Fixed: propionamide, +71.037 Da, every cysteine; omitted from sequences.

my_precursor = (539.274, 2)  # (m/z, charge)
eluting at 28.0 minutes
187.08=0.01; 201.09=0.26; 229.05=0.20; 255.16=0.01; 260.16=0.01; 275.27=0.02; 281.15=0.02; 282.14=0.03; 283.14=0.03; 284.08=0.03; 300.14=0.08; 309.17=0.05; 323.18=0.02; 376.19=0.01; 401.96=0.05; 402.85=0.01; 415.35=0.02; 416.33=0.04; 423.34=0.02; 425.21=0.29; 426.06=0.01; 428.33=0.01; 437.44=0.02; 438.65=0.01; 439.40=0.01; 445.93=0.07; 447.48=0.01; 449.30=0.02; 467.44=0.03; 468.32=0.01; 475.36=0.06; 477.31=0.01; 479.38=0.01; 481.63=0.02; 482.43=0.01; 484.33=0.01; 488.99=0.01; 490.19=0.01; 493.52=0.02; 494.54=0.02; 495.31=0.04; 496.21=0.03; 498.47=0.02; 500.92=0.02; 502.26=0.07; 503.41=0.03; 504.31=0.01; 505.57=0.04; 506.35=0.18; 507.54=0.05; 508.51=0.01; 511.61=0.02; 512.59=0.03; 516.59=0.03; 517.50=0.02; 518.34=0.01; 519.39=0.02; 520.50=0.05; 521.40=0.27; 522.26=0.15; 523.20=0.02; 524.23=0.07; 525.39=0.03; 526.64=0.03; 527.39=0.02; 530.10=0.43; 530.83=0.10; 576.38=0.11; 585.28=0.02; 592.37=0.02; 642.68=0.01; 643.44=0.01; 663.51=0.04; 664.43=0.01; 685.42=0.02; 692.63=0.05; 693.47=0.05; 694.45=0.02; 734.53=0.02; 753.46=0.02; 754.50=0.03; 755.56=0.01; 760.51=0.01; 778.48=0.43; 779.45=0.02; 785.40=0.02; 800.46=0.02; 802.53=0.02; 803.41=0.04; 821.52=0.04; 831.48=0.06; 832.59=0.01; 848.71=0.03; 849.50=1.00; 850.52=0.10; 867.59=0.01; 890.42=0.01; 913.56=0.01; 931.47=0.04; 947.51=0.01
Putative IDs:
#1 DIAN(+0.98)STSIQK | 99%
Mods: deamidation on N4
Monoisotopic mass: 1076.5350 Da
Explained intensity: 58%
Bonds covered: 7 of 9
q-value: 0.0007
Protein match: Cell surface protein cwp19 (cwp19, Q183K2)
Residues: 371-380
Observed mass: 1076.533 Da
Stretches of unproven order: D1-I2, S7-I8
Ion assignments: [(201.09, "a_2"), (229.05, "b_2"), (282.14, "b_3-H2O"), (300.14, "b_3"), (415.35, "b_4"), (425.21, "y_8^2"), (475.36, "y_4"), (502.26, "b_5"), (503.41, "b_5 iso1"), (530.10, "prec-H2O^2"), (576.38, "y_5"), (585.28, "b_6-H2O"), (663.51, "y_6"), (664.43, "y_6 iso1"), (778.48, "y_7"), (779.45, "y_7 iso1"), (803.41, "b_8"), (831.48, "y_8-H2O"), (832.59, "y_8-H2O iso1"), (849.50, "y_8"), (850.52, "y_8 iso1"), (931.47, "b_9")]

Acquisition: The sample derives from Clostridioides difficile 630. Experimental condition: strain: 630Δerm; material: cells; extract: cytosolic protein fraction; medium: brain heart infusion (BHI) complex medium; time: late exponential phase; internal standard: 15N-labelled cells grown on 15N-CDCM. The peptides come from proteins digested with trypsin. Fragmentation: CID; instrument: LTQ Orbitrap Velos. Fragment tolerance: 0.5 m/z.